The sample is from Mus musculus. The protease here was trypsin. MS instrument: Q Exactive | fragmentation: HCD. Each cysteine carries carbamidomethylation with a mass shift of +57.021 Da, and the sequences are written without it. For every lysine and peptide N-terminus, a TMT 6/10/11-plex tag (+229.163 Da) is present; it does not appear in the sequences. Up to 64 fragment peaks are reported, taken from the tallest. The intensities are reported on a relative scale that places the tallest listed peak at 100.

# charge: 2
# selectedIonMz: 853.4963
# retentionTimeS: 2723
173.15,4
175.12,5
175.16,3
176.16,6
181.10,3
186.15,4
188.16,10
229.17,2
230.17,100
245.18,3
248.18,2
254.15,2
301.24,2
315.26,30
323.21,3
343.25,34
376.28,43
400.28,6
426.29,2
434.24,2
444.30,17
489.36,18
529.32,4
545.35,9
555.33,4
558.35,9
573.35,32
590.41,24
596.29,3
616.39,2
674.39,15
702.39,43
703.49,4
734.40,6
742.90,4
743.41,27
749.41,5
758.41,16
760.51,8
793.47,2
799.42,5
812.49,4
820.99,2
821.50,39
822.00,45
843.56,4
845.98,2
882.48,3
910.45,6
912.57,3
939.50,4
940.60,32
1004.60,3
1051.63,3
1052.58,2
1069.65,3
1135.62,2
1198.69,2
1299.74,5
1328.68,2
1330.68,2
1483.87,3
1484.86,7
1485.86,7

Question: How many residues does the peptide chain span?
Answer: It has 11 residues.

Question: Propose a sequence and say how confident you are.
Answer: ITEEPM(+15.99)GITLK, 99%

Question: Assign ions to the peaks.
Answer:
tag ion: 230.17
a1: 315.26
b1: 343.25
y1: 376.28
b2-H2O: 426.29
b2: 444.30
y2: 489.36
a3: 545.35
b3-H2O: 555.33
b3: 573.35
y3: 590.41
a4: 674.39
b4: 702.39
y4: 703.49
y5: 760.51
prec-CH4SO 2+: 821.50
prec-CH4SO 2+ isotope: 822.00
b6-CH4SO: 882.48
b7-CH4SO: 939.50
y7-CH4SO: 940.60
y7: 1004.60
b8-CH4SO: 1052.58
y8-CH4SO: 1069.65
y9-CH4SO: 1198.69
y10-CH4SO: 1299.74

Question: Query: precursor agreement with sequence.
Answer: Expected m/z 853.4942; deviation +2.5 ppm.

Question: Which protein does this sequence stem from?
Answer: 55 kDa erythrocyte membrane protein (Mpp1, P70290), residues 77 to 87.

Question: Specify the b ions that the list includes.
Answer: b1, b2, b3 and b4.

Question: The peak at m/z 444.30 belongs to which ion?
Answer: That peak, m/z 444.30, is b2: the first 2 residues (IT), charge 1+.